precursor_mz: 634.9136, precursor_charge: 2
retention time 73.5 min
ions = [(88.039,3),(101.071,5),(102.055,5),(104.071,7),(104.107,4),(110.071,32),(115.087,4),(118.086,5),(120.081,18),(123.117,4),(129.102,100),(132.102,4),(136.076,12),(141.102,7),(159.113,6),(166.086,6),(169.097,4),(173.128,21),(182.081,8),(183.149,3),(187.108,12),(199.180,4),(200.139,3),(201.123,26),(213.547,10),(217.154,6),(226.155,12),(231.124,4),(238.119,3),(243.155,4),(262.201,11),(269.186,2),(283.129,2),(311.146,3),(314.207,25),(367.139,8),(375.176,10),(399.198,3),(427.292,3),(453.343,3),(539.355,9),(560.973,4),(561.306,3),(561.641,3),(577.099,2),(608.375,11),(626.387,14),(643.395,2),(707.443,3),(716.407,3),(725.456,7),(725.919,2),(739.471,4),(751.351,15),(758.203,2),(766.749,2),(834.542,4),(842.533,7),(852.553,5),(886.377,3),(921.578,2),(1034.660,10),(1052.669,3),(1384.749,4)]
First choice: SIILPKSLISVV - 0.99
PTMs: none | Formula: C60H109N13O16 | Monoisotopic mass: 1267.8115 Da | Error: +0.9 ppm | Share of listed intensity explained: 27% | Organism: Homo sapiens | Observed mass: 1267.813 Da | Residues whose order the peaks leave open: S1-I2, P5-S7, I9-S10
Fragment ions: y1+ 118.086; a2+ 173.128; b2+ 201.123; y2+ 217.154; b3+ 314.207; b4+ 427.292; internal PKSLI 539.355; internal PKSLIS 626.387; b7+ 739.471; b8-H2O+ 834.542; y8+ 842.533; b8+ 852.553; b10-H2O+ 1034.660; b10+ 1052.669

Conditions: Species listed for the study: Homo sapiens and Human immunodeficiency virus 1. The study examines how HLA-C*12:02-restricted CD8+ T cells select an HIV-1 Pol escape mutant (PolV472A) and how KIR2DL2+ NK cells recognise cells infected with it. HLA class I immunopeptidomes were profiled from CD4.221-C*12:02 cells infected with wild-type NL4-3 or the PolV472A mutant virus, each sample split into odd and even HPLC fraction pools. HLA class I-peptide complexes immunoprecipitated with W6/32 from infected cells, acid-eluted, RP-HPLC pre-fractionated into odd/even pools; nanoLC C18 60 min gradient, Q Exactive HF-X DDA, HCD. Recorded for this sample: strain: CD4.221-C*12:02; material: B lymphoblastoid cells; treatment: HIV-1 NL4-3 PolV472A infection; genotype: virus Pol V472A mutant; time: 3 days post infection; extract: HLA class I peptides (W6/32 immunoprecipitation); fraction: even fraction pool. No protease digestion was performed before the peptides were measured.